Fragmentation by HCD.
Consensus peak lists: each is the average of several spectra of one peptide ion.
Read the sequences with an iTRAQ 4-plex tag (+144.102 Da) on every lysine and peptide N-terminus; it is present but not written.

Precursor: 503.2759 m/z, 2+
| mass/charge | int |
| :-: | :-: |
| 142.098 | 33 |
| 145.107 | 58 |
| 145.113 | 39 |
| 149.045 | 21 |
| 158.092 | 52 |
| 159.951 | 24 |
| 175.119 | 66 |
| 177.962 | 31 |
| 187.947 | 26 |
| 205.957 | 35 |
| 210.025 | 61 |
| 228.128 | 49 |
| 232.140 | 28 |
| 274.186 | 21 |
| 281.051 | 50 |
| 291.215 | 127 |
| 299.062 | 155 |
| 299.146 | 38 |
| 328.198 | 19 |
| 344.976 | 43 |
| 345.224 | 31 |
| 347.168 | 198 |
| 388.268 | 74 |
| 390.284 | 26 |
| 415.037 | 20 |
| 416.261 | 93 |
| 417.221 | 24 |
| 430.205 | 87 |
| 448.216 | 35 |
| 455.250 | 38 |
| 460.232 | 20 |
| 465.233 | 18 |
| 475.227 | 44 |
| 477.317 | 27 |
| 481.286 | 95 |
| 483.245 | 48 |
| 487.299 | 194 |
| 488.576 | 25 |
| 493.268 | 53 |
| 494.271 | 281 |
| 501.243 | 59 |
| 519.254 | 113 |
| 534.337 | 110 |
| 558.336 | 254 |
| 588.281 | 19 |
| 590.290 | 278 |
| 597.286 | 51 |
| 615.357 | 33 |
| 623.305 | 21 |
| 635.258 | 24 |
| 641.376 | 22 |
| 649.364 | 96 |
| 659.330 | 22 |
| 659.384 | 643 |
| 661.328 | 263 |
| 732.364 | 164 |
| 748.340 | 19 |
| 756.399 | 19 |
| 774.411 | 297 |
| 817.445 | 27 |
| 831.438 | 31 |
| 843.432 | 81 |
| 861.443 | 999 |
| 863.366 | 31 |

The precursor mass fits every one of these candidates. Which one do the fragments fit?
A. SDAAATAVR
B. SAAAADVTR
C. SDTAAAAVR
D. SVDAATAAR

C, SDTAAAAVR. Totals of matched b and y ions: 10 for A, 4 for B, 16 for C and 4 for D.

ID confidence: near certain
Peak assignments: whole tag (145.107), y1-NH3 (158.092), y1 (175.119), b1 (232.140), y2 (274.186), y3-NH3 (328.198), y3 (345.224), b2 (347.168), y4 (416.261), b3-H2O (430.205), b3 (448.216), y5 (487.299), parent-H2O++ (494.271), b4-H2O (501.243), b4 (519.254), y6 (558.336), b5 (590.290), y7-H2O (641.376), y7 (659.384), b6 (661.328), b7 (732.364), y8-H2O (756.399), y8 (774.411), b8 (831.438)